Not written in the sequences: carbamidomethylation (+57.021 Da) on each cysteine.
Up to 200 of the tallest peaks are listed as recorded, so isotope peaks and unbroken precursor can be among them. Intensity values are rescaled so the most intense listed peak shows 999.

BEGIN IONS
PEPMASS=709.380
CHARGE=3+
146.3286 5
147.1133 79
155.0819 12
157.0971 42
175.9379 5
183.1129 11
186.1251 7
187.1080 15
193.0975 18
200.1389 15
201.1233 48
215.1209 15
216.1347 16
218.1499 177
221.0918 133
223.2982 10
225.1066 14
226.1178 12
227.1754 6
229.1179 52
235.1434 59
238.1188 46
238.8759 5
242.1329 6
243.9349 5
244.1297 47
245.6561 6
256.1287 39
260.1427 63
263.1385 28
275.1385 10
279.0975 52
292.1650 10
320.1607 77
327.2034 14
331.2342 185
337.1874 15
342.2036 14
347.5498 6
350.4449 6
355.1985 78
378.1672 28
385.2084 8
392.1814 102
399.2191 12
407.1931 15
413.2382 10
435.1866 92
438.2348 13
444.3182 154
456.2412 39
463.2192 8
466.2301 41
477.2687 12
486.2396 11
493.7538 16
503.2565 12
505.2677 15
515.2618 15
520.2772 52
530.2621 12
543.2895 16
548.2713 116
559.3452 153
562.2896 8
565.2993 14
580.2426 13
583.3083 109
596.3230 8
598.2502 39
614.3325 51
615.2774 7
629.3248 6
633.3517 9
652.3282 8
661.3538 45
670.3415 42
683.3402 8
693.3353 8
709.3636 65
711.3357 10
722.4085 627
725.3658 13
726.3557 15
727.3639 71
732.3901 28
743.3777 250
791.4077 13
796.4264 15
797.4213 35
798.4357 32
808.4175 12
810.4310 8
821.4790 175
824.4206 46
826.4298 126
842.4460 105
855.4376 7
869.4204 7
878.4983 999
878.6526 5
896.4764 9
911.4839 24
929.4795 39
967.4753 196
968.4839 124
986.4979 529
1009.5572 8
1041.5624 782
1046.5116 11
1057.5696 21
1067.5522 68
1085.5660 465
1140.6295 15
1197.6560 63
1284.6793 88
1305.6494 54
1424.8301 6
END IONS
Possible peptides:
  KMPGTVEVSGVYGVYDIIAK - 0.99
Chemical formula: C97H156N22O29S
Explained intensity: 81%
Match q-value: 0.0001
Stretches of unproven order: K1-M2, P3-T5
Peak identities: 147.1133: y1; 218.1499: y2; 331.2342: y3; 444.3182: y4; 559.3452: y5; 722.4085: y6; 821.4790: y7; 878.4983: y8; 1041.5624: y9; 1140.6295: y10; 1197.6560: y11; 1284.6793: y12; 260.1427: b2; 515.2618: b5; 614.3325: b6; 743.3777: b7; 842.4460: b8; 929.4795: b9; 986.4979: b10; 493.7538: b10²⁺; 1085.5660: b11; 543.2895: b11²⁺; 1305.6494: b13; 200.1389: y2-H2O; 201.1233: y2-NH3; 242.1329: b2-H2O; 596.3230: b6-H2O; 725.3658: b7-H2O; 726.3557: b7-NH3; 456.2412: b9-H2O²⁺; 1067.5522: b11-H2O; 1057.5696: a11; 155.0819: internal-PG; 157.0971: internal-GV; 187.1080: internal-VS; 193.0975: internal-YG-CO; 221.0918: internal-YG; 226.1178: internal-VSG-H2O; 227.1754: internal-II; 229.1179: internal-VE; 235.1434: internal-VY-CO; 238.1188: internal-PGT-H2O; 244.1297: internal-VSG; 256.1287: internal-PGT; 263.1385: internal-VY; 279.0975: internal-YD; 320.1607: internal-GVY; 342.2036: internal-DII; 355.1985: internal-PGTV; 378.1672: internal-VYD; 392.1814: internal-YDI; 407.1931: internal-SGVY; 413.2382: internal-DIIA; 435.1866: internal-GVYD; 505.2677: internal-YDII; 583.3083: internal-PGTVEV

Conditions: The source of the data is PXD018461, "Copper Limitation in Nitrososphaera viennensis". The sample was obtained from Nitrososphaera viennensis EN76. Recorded for this sample: strain: EN76; material: cells; treatment: copper limitation (TETA chelator); time: 13 days; extract: TRIzol protein extract. Peptides were generated by digestion with trypsin. The instrument used was Q Exactive Plus. Multiply charged fragments may be listed at their singly charged m/z, since the data were charge-deconvoluted.